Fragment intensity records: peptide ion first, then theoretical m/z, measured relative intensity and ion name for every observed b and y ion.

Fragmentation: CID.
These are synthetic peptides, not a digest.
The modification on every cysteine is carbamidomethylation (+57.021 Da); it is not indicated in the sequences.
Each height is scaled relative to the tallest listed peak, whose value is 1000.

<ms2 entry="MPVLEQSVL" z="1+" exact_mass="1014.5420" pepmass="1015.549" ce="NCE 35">
<ms2>
<peak mz="318.202" intensity="1" ion="y3"/>
<peak mz="328.169" intensity="51" ion="b3"/>
<peak mz="441.253" intensity="68" ion="b4"/>
<peak mz="446.261" intensity="26" ion="y4"/>
<peak mz="570.296" intensity="258" ion="b5"/>
<peak mz="575.304" intensity="52" ion="y5"/>
<peak mz="688.388" intensity="93" ion="y6"/>
<peak mz="698.354" intensity="614" ion="b6"/>
<peak mz="785.386" intensity="413" ion="b7"/>
<peak mz="787.456" intensity="31" ion="y7"/>
<peak mz="884.455" intensity="1000" ion="b8"/>
<peak mz="884.509" intensity="1000" ion="y8"/>
</ms2>
</ms2>

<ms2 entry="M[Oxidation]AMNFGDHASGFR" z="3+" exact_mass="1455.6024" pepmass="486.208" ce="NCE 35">
<ms2>
<peak mz="175.119" intensity="51" ion="y1"/>
<peak mz="190.108" intensity="4" ion="y3^2"/>
<peak mz="219.080" intensity="140" ion="b2"/>
<peak mz="269.143" intensity="16" ion="y5^2"/>
<peak mz="322.187" intensity="36" ion="y2"/>
<peak mz="337.672" intensity="163" ion="y6^2"/>
<peak mz="350.120" intensity="107" ion="b3"/>
<peak mz="379.209" intensity="72" ion="y3"/>
<peak mz="395.186" intensity="110" ion="y7^2"/>
<peak mz="423.696" intensity="458" ion="y8^2"/>
<peak mz="460.673" intensity="120" ion="b8^2"/>
<peak mz="464.163" intensity="122" ion="b4"/>
<peak mz="466.241" intensity="355" ion="y4"/>
<peak mz="496.192" intensity="37" ion="b9^2"/>
<peak mz="497.230" intensity="238" ion="y9^2"/>
<peak mz="537.278" intensity="168" ion="y5"/>
<peak mz="554.252" intensity="805" ion="y10^2"/>
<peak mz="568.218" intensity="97" ion="b11^2"/>
<peak mz="611.232" intensity="153" ion="b5"/>
<peak mz="619.772" intensity="1000" ion="y11^2"/>
<peak mz="641.753" intensity="345" ion="b12^2"/>
<peak mz="655.291" intensity="534" ion="y12^2"/>
<peak mz="668.253" intensity="38" ion="b6"/>
<peak mz="674.337" intensity="37" ion="y6"/>
<peak mz="783.280" intensity="33" ion="b7"/>
<peak mz="789.364" intensity="14" ion="y7"/>
<peak mz="846.385" intensity="24" ion="y8"/>
<peak mz="920.339" intensity="2" ion="b8"/>
<peak mz="991.376" intensity="1" ion="b9"/>
<peak mz="993.454" intensity="10" ion="y9"/>
<peak mz="1078.408" intensity="1" ion="b10"/>
<peak mz="1107.497" intensity="1" ion="y10"/>
</ms2>
</ms2>

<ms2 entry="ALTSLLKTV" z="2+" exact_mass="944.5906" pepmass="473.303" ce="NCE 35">
<ms2>
<peak mz="185.128" intensity="302" ion="b2"/>
<peak mz="219.134" intensity="848" ion="y2"/>
<peak mz="286.176" intensity="221" ion="b3"/>
<peak mz="287.202" intensity="25" ion="y5^2"/>
<peak mz="347.229" intensity="475" ion="y3"/>
<peak mz="364.239" intensity="39" ion="b7^2"/>
<peak mz="373.208" intensity="56" ion="b4"/>
<peak mz="381.242" intensity="321" ion="y7^2"/>
<peak mz="414.763" intensity="290" ion="b8^2"/>
<peak mz="437.784" intensity="21" ion="y8^2"/>
<peak mz="460.313" intensity="840" ion="y4"/>
<peak mz="486.292" intensity="381" ion="b5"/>
<peak mz="573.397" intensity="213" ion="y5"/>
<peak mz="599.376" intensity="651" ion="b6"/>
<peak mz="660.429" intensity="387" ion="y6"/>
<peak mz="727.471" intensity="845" ion="b7"/>
<peak mz="761.477" intensity="1000" ion="y7"/>
<peak mz="828.519" intensity="688" ion="b8"/>
<peak mz="874.561" intensity="5" ion="y8"/>
</ms2>
</ms2>

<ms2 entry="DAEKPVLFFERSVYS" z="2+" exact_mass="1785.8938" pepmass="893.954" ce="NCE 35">
<ms2>
<peak mz="269.113" intensity="9" ion="y2"/>
<peak mz="316.114" intensity="36" ion="b3"/>
<peak mz="368.182" intensity="1" ion="y3"/>
<peak mz="377.211" intensity="3" ion="b7^2"/>
<peak mz="444.209" intensity="28" ion="b4"/>
<peak mz="444.217" intensity="28" ion="y7^2"/>
<peak mz="455.214" intensity="6" ion="y4"/>
<peak mz="524.279" intensity="13" ion="b9^2"/>
<peak mz="541.262" intensity="18" ion="b5"/>
<peak mz="574.293" intensity="5" ion="y9^2"/>
<peak mz="588.800" intensity="10" ion="b10^2"/>
<peak mz="611.315" intensity="97" ion="y5"/>
<peak mz="640.330" intensity="45" ion="b6"/>
<peak mz="666.851" intensity="65" ion="b11^2"/>
<peak mz="672.353" intensity="31" ion="y11^2"/>
<peak mz="710.367" intensity="63" ion="b12^2"/>
<peak mz="736.401" intensity="247" ion="y12^2"/>
<peak mz="740.357" intensity="79" ion="y6"/>
<peak mz="753.414" intensity="80" ion="b7"/>
<peak mz="759.901" intensity="337" ion="b13^2"/>
<peak mz="800.922" intensity="25" ion="y13^2"/>
<peak mz="836.441" intensity="283" ion="y14^2"/>
<peak mz="841.433" intensity="363" ion="b14^2"/>
<peak mz="887.426" intensity="90" ion="y7"/>
<peak mz="900.483" intensity="24" ion="b8"/>
<peak mz="1034.494" intensity="256" ion="y8"/>
<peak mz="1047.551" intensity="49" ion="b9"/>
<peak mz="1147.578" intensity="164" ion="y9"/>
<peak mz="1176.594" intensity="36" ion="b10"/>
<peak mz="1246.647" intensity="43" ion="y10"/>
<peak mz="1332.695" intensity="14" ion="b11"/>
<peak mz="1343.699" intensity="1000" ion="y11"/>
<peak mz="1419.727" intensity="4" ion="b12"/>
<peak mz="1471.794" intensity="14" ion="y12"/>
<peak mz="1518.795" intensity="24" ion="b13"/>
<peak mz="1600.837" intensity="2" ion="y13"/>
<peak mz="1671.874" intensity="1" ion="y14"/>
<peak mz="1681.858" intensity="1" ion="b14"/>
</ms2>
</ms2>

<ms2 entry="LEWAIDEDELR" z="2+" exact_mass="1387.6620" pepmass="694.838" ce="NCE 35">
<ms2>
<peak mz="243.134" intensity="107" ion="b2"/>
<peak mz="288.203" intensity="44" ion="y2"/>
<peak mz="388.675" intensity="1" ion="y6^2"/>
<peak mz="417.246" intensity="46" ion="y3"/>
<peak mz="429.213" intensity="168" ion="b3"/>
<peak mz="445.217" intensity="8" ion="y7^2"/>
<peak mz="500.250" intensity="402" ion="b4"/>
<peak mz="532.273" intensity="124" ion="y4"/>
<peak mz="573.775" intensity="1000" ion="y9^2"/>
<peak mz="613.334" intensity="432" ion="b5"/>
<peak mz="638.296" intensity="35" ion="y10^2"/>
<peak mz="661.315" intensity="182" ion="y5"/>
<peak mz="728.361" intensity="73" ion="b6"/>
<peak mz="776.342" intensity="970" ion="y6"/>
<peak mz="857.404" intensity="71" ion="b7"/>
<peak mz="889.426" intensity="630" ion="y7"/>
<peak mz="960.463" intensity="432" ion="y8"/>
<peak mz="972.431" intensity="40" ion="b8"/>
<peak mz="1101.474" intensity="65" ion="b9"/>
<peak mz="1146.543" intensity="468" ion="y9"/>
<peak mz="1214.558" intensity="69" ion="b10"/>
<peak mz="1275.585" intensity="9" ion="y10"/>
</ms2>
</ms2>

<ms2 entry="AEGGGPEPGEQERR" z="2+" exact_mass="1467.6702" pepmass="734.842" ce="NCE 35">
<ms2>
<peak mz="258.108" intensity="4" ion="b3"/>
<peak mz="315.130" intensity="2" ion="b4"/>
<peak mz="331.220" intensity="96" ion="y2"/>
<peak mz="372.151" intensity="5" ion="b5"/>
<peak mz="436.223" intensity="311" ion="y7^2"/>
<peak mz="460.263" intensity="7" ion="y3"/>
<peak mz="469.204" intensity="11" ion="b6"/>
<peak mz="549.270" intensity="56" ion="y9^2"/>
<peak mz="577.781" intensity="51" ion="y10^2"/>
<peak mz="588.321" intensity="77" ion="y4"/>
<peak mz="598.247" intensity="117" ion="b7"/>
<peak mz="606.292" intensity="75" ion="y11^2"/>
<peak mz="634.803" intensity="1000" ion="y12^2"/>
<peak mz="647.787" intensity="8" ion="b13^2"/>
<peak mz="695.299" intensity="43" ion="b8"/>
<peak mz="699.324" intensity="25" ion="y13^2"/>
<peak mz="717.364" intensity="242" ion="y5"/>
<peak mz="752.321" intensity="7" ion="b9"/>
<peak mz="774.385" intensity="8" ion="y6"/>
<peak mz="871.438" intensity="374" ion="y7"/>
<peak mz="881.364" intensity="53" ion="b10"/>
<peak mz="1000.481" intensity="2" ion="y8"/>
<peak mz="1009.422" intensity="10" ion="b11"/>
<peak mz="1097.533" intensity="3" ion="y9"/>
<peak mz="1138.465" intensity="86" ion="b12"/>
<peak mz="1154.555" intensity="1" ion="y10"/>
<peak mz="1211.576" intensity="2" ion="y11"/>
<peak mz="1268.598" intensity="4" ion="y12"/>
<peak mz="1294.566" intensity="56" ion="b13"/>
</ms2>
</ms2>

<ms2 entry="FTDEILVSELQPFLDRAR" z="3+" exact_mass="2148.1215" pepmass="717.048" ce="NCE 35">
<ms2>
<peak mz="201.632" intensity="1" ion="y3^2"/>
<peak mz="246.156" intensity="14" ion="y2"/>
<peak mz="249.123" intensity="40" ion="b2"/>
<peak mz="259.146" intensity="2" ion="y4^2"/>
<peak mz="364.150" intensity="26" ion="b3"/>
<peak mz="389.222" intensity="7" ion="y6^2"/>
<peak mz="402.257" intensity="47" ion="y3"/>
<peak mz="437.748" intensity="113" ion="y7^2"/>
<peak mz="493.193" intensity="102" ion="b4"/>
<peak mz="501.778" intensity="42" ion="y8^2"/>
<peak mz="517.284" intensity="7" ion="y4"/>
<peak mz="558.320" intensity="107" ion="y9^2"/>
<peak mz="606.277" intensity="101" ion="b5"/>
<peak mz="622.841" intensity="199" ion="y10^2"/>
<peak mz="630.368" intensity="14" ion="y5"/>
<peak mz="666.357" intensity="351" ion="y11^2"/>
<peak mz="719.361" intensity="1" ion="b6"/>
<peak mz="772.433" intensity="1000" ion="y13^2"/>
<peak mz="777.437" intensity="10" ion="y6"/>
<peak mz="818.429" intensity="94" ion="b7"/>
<peak mz="828.975" intensity="291" ion="y14^2"/>
<peak mz="874.489" intensity="29" ion="y7"/>
<peak mz="893.497" intensity="154" ion="y15^2"/>
<peak mz="905.461" intensity="17" ion="b8"/>
<peak mz="951.010" intensity="832" ion="y16^2"/>
<peak mz="952.494" intensity="330" ion="b16^2"/>
<peak mz="1001.534" intensity="120" ion="y17^2"/>
<peak mz="1002.548" intensity="53" ion="y8"/>
<peak mz="1034.504" intensity="20" ion="b9"/>
<peak mz="1115.632" intensity="3" ion="y9"/>
<peak mz="1147.588" intensity="12" ion="b10"/>
<peak mz="1275.647" intensity="11" ion="b11"/>
<peak mz="1747.879" intensity="1" ion="b15"/>
</ms2>
</ms2>

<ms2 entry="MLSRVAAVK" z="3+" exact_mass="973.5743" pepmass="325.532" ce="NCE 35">
<ms2>
<peak mz="147.113" intensity="12" ion="y1"/>
<peak mz="159.113" intensity="1" ion="y3^2"/>
<peak mz="194.631" intensity="3" ion="y4^2"/>
<peak mz="244.166" intensity="1" ion="y5^2"/>
<peak mz="245.132" intensity="99" ion="b2"/>
<peak mz="246.181" intensity="19" ion="y2"/>
<peak mz="294.170" intensity="9" ion="b5^2"/>
<peak mz="317.218" intensity="18" ion="y3"/>
<peak mz="329.689" intensity="2" ion="b6^2"/>
<peak mz="332.164" intensity="1" ion="b3"/>
<peak mz="365.207" intensity="7" ion="b7^2"/>
<peak mz="365.732" intensity="832" ion="y7^2"/>
<peak mz="388.255" intensity="10" ion="y4"/>
<peak mz="414.742" intensity="5" ion="b8^2"/>
<peak mz="422.274" intensity="1000" ion="y8^2"/>
<peak mz="487.324" intensity="3" ion="y5"/>
<peak mz="488.265" intensity="3" ion="b4"/>
<peak mz="587.333" intensity="1" ion="b5"/>
<peak mz="643.425" intensity="1" ion="y6"/>
<peak mz="658.370" intensity="1" ion="b6"/>
<peak mz="729.408" intensity="1" ion="b7"/>
<peak mz="730.457" intensity="1" ion="y7"/>
<peak mz="828.476" intensity="1" ion="b8"/>
</ms2>
</ms2>

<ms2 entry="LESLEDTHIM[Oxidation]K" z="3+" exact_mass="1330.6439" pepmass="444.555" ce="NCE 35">
<ms2>
<peak mz="147.113" intensity="10" ion="y1"/>
<peak mz="204.120" intensity="2" ion="y3^2"/>
<peak mz="243.134" intensity="158" ion="b2"/>
<peak mz="272.649" intensity="14" ion="y4^2"/>
<peak mz="294.148" intensity="20" ion="y2"/>
<peak mz="323.173" intensity="135" ion="y5^2"/>
<peak mz="330.166" intensity="25" ion="b3"/>
<peak mz="380.687" intensity="31" ion="y6^2"/>
<peak mz="407.232" intensity="19" ion="y3"/>
<peak mz="445.208" intensity="2" ion="y7^2"/>
<peak mz="463.217" intensity="5" ion="b8^2"/>
<peak mz="501.750" intensity="34" ion="y8^2"/>
<peak mz="519.759" intensity="2" ion="b9^2"/>
<peak mz="544.291" intensity="14" ion="y4"/>
<peak mz="545.266" intensity="1000" ion="y9^2"/>
<peak mz="572.293" intensity="35" ion="b5"/>
<peak mz="593.276" intensity="17" ion="b10^2"/>
<peak mz="609.787" intensity="141" ion="y10^2"/>
<peak mz="645.339" intensity="11" ion="y5"/>
<peak mz="687.320" intensity="63" ion="b6"/>
<peak mz="760.366" intensity="15" ion="y6"/>
<peak mz="788.367" intensity="3" ion="b7"/>
<peak mz="889.408" intensity="14" ion="y7"/>
<peak mz="925.426" intensity="1" ion="b8"/>
<peak mz="1038.510" intensity="1" ion="b9"/>
</ms2>
</ms2>

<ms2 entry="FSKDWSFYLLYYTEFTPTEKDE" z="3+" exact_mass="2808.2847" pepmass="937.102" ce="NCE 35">
<ms2>
<peak mz="263.087" intensity="3" ion="y2"/>
<peak mz="311.140" intensity="15" ion="y5^2"/>
<peak mz="363.203" intensity="8" ion="b3"/>
<peak mz="376.174" intensity="11" ion="b6^2"/>
<peak mz="391.182" intensity="94" ion="y3"/>
<peak mz="410.190" intensity="19" ion="y7^2"/>
<peak mz="478.230" intensity="16" ion="b4"/>
<peak mz="520.225" intensity="58" ion="y4"/>
<peak mz="531.240" intensity="15" ion="b8^2"/>
<peak mz="548.246" intensity="10" ion="y9^2"/>
<peak mz="587.782" intensity="21" ion="b9^2"/>
<peak mz="598.770" intensity="32" ion="y10^2"/>
<peak mz="621.273" intensity="25" ion="y5"/>
<peak mz="644.324" intensity="45" ion="b10^2"/>
<peak mz="664.309" intensity="31" ion="b5"/>
<peak mz="680.301" intensity="62" ion="y11^2"/>
<peak mz="718.325" intensity="1000" ion="y6"/>
<peak mz="725.856" intensity="78" ion="b11^2"/>
<peak mz="751.341" intensity="68" ion="b6"/>
<peak mz="761.833" intensity="73" ion="y12^2"/>
<peak mz="807.387" intensity="101" ion="b12^2"/>
<peak mz="818.375" intensity="55" ion="y13^2"/>
<peak mz="819.373" intensity="505" ion="y7"/>
<peak mz="857.911" intensity="65" ion="b13^2"/>
<peak mz="874.917" intensity="49" ion="y14^2"/>
<peak mz="898.409" intensity="93" ion="b7"/>
<peak mz="922.432" intensity="96" ion="b14^2"/>
<peak mz="956.449" intensity="64" ion="y15^2"/>
<peak mz="966.441" intensity="231" ion="y8"/>
<peak mz="995.967" intensity="124" ion="b15^2"/>
<peak mz="1046.491" intensity="622" ion="b16^2"/>
<peak mz="1061.473" intensity="73" ion="b8"/>
<peak mz="1073.499" intensity="48" ion="y17^2"/>
<peak mz="1095.484" intensity="199" ion="y9"/>
<peak mz="1145.541" intensity="108" ion="b18^2"/>
<peak mz="1166.538" intensity="21" ion="y18^2"/>
<peak mz="1174.557" intensity="85" ion="b9"/>
<peak mz="1196.532" intensity="183" ion="y10"/>
<peak mz="1210.062" intensity="319" ion="b19^2"/>
<peak mz="1274.110" intensity="510" ion="b20^2"/>
<peak mz="1287.641" intensity="116" ion="b10"/>
<peak mz="1331.615" intensity="309" ion="y21^2"/>
<peak mz="1331.623" intensity="309" ion="b21^2"/>
<peak mz="1359.595" intensity="108" ion="y11"/>
<peak mz="1450.704" intensity="67" ion="b11"/>
<peak mz="1522.658" intensity="62" ion="y12"/>
<peak mz="1613.767" intensity="29" ion="b12"/>
<peak mz="1635.742" intensity="7" ion="y13"/>
<peak mz="1714.815" intensity="2" ion="b13"/>
<peak mz="1748.827" intensity="4" ion="y14"/>
<peak mz="1843.858" intensity="6" ion="b14"/>
<peak mz="1990.926" intensity="2" ion="b15"/>
</ms2>
</ms2>

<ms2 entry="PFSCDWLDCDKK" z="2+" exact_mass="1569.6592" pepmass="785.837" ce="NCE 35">
<ms2>
<peak mz="245.128" intensity="85" ion="b2"/>
<peak mz="275.208" intensity="240" ion="y2"/>
<peak mz="332.160" intensity="119" ion="b3"/>
<peak mz="390.235" intensity="40" ion="y3"/>
<peak mz="482.731" intensity="23" ion="y7^2"/>
<peak mz="492.191" intensity="78" ion="b4"/>
<peak mz="540.245" intensity="33" ion="y8^2"/>
<peak mz="550.265" intensity="724" ion="y4"/>
<peak mz="607.218" intensity="801" ion="b5"/>
<peak mz="620.260" intensity="54" ion="y9^2"/>
<peak mz="663.776" intensity="645" ion="y10^2"/>
<peak mz="665.292" intensity="492" ion="y5"/>
<peak mz="712.784" intensity="81" ion="b11^2"/>
<peak mz="737.310" intensity="461" ion="y11^2"/>
<peak mz="778.376" intensity="376" ion="y6"/>
<peak mz="793.297" intensity="52" ion="b6"/>
<peak mz="906.381" intensity="168" ion="b7"/>
<peak mz="964.456" intensity="1000" ion="y7"/>
<peak mz="1021.408" intensity="605" ion="b8"/>
<peak mz="1079.483" intensity="181" ion="y8"/>
<peak mz="1181.439" intensity="45" ion="b9"/>
<peak mz="1239.513" intensity="173" ion="y9"/>
<peak mz="1296.466" intensity="671" ion="b10"/>
<peak mz="1326.545" intensity="577" ion="y10"/>
<peak mz="1424.561" intensity="120" ion="b11"/>
<peak mz="1473.614" intensity="39" ion="y11"/>
</ms2>
</ms2>

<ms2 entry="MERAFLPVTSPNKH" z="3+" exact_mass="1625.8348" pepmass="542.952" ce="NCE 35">
<ms2>
<peak mz="156.077" intensity="65" ion="y1"/>
<peak mz="209.099" intensity="11" ion="b3^2"/>
<peak mz="248.137" intensity="38" ion="y4^2"/>
<peak mz="261.090" intensity="21" ion="b2"/>
<peak mz="284.172" intensity="33" ion="y2"/>
<peak mz="291.653" intensity="86" ion="y5^2"/>
<peak mz="318.152" intensity="118" ion="b5^2"/>
<peak mz="342.177" intensity="116" ion="y6^2"/>
<peak mz="374.694" intensity="55" ion="b6^2"/>
<peak mz="398.215" intensity="30" ion="y3"/>
<peak mz="417.191" intensity="40" ion="b3"/>
<peak mz="423.221" intensity="601" ion="b7^2"/>
<peak mz="440.238" intensity="827" ion="y8^2"/>
<peak mz="472.755" intensity="208" ion="b8^2"/>
<peak mz="488.229" intensity="58" ion="b4"/>
<peak mz="495.267" intensity="425" ion="y4"/>
<peak mz="496.780" intensity="109" ion="y9^2"/>
<peak mz="523.279" intensity="182" ion="b9^2"/>
<peak mz="570.314" intensity="44" ion="y10^2"/>
<peak mz="582.299" intensity="198" ion="y5"/>
<peak mz="615.321" intensity="61" ion="b11^2"/>
<peak mz="635.297" intensity="326" ion="b5"/>
<peak mz="672.342" intensity="40" ion="b12^2"/>
<peak mz="683.347" intensity="742" ion="y6"/>
<peak mz="736.390" intensity="140" ion="b13^2"/>
<peak mz="748.381" intensity="1000" ion="b6"/>
<peak mz="748.404" intensity="1000" ion="y13^2"/>
<peak mz="782.416" intensity="123" ion="y7"/>
<peak mz="845.434" intensity="8" ion="b7"/>
<peak mz="879.468" intensity="194" ion="y8"/>
<peak mz="944.502" intensity="159" ion="b8"/>
<peak mz="992.552" intensity="9" ion="y9"/>
<peak mz="1045.550" intensity="46" ion="b9"/>
<peak mz="1132.582" intensity="35" ion="b10"/>
<peak mz="1343.678" intensity="5" ion="b12"/>
</ms2>
</ms2>

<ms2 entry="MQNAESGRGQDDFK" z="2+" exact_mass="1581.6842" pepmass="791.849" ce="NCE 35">
<ms2>
<peak mz="260.106" intensity="31" ion="b2"/>
<peak mz="294.181" intensity="336" ion="y2"/>
<peak mz="374.149" intensity="33" ion="b3"/>
<peak mz="409.208" intensity="173" ion="y3"/>
<peak mz="445.186" intensity="31" ion="b4"/>
<peak mz="461.723" intensity="1" ion="y8^2"/>
<peak mz="505.239" intensity="8" ion="y9^2"/>
<peak mz="524.235" intensity="35" ion="y4"/>
<peak mz="530.235" intensity="7" ion="b10^2"/>
<peak mz="569.760" intensity="5" ion="y10^2"/>
<peak mz="574.229" intensity="41" ion="b5"/>
<peak mz="587.749" intensity="6" ion="b11^2"/>
<peak mz="605.278" intensity="16" ion="y11^2"/>
<peak mz="645.262" intensity="70" ion="b12^2"/>
<peak mz="652.294" intensity="6" ion="y5"/>
<peak mz="661.261" intensity="18" ion="b6"/>
<peak mz="662.300" intensity="130" ion="y12^2"/>
<peak mz="709.315" intensity="93" ion="y6"/>
<peak mz="718.282" intensity="49" ion="b7"/>
<peak mz="718.797" intensity="49" ion="b13^2"/>
<peak mz="726.329" intensity="42" ion="y13^2"/>
<peak mz="865.416" intensity="14" ion="y7"/>
<peak mz="874.384" intensity="78" ion="b8"/>
<peak mz="922.438" intensity="69" ion="y8"/>
<peak mz="931.405" intensity="16" ion="b9"/>
<peak mz="1009.470" intensity="199" ion="y9"/>
<peak mz="1059.464" intensity="73" ion="b10"/>
<peak mz="1138.512" intensity="92" ion="y10"/>
<peak mz="1174.491" intensity="447" ion="b11"/>
<peak mz="1209.549" intensity="62" ion="y11"/>
<peak mz="1289.517" intensity="1000" ion="b12"/>
<peak mz="1323.592" intensity="109" ion="y12"/>
<peak mz="1436.586" intensity="121" ion="b13"/>
<peak mz="1451.651" intensity="1" ion="y13"/>
</ms2>
</ms2>